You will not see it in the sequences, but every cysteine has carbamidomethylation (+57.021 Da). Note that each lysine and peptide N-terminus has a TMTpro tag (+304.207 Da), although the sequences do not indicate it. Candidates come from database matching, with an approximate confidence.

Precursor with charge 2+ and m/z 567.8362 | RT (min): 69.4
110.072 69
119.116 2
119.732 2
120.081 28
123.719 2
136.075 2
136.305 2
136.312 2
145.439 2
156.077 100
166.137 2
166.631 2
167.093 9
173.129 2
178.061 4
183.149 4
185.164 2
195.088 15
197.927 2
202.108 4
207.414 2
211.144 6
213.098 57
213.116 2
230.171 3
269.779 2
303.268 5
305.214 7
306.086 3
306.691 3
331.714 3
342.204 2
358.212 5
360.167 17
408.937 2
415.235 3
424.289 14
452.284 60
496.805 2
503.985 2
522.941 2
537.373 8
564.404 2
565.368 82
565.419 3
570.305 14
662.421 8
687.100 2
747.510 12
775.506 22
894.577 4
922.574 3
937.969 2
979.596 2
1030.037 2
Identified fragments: 156.077: y1, 213.098: y2, 360.167: y3, 570.305: y5, 452.284: b1, 565.368: b2, 662.421: b3, 775.506: b4, 922.574: b5, 979.596: b6, 195.088: y2-H2O, 424.289: a1, 537.373: a2, 747.510: a4, 894.577: a5, 183.149: int. LP-CO, 211.144: int. LP, 358.212: int. PLF, 415.235: int. PLFG, 110.072: Imm-H, 120.081: Imm-F, 305.214: cleaved tag
Candidate sequences:
- FLPLFGH | 0.98
PTMs: only the fixed ones | Chemical formula: C51[13C]7H84N10[15N]2O11 | Monoisotopic mass: 1133.6558 Da | Error: +1.8 ppm | Matched intensity: 86% | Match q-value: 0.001 | Source protein: Centrosome-associated protein 350 (CEP350, Q5VT06) | Position in protein: 1038-1044 | Protein's organism: Homo sapiens | Termini: one end was not made by the enzyme | Residues whose order the peaks leave open: none

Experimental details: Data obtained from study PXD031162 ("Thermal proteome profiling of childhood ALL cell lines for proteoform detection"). The sample was prepared from Homo sapiens. Conditions of this sample: material: cells; health: childhood B cell precursor acute lymphoblastic leukemia; extract: soluble protein after heat treatment; fraction: 55. Protein cleavage by trypsin. The instrument in this experiment was Q Exactive HF; ions were fragmented by HCD.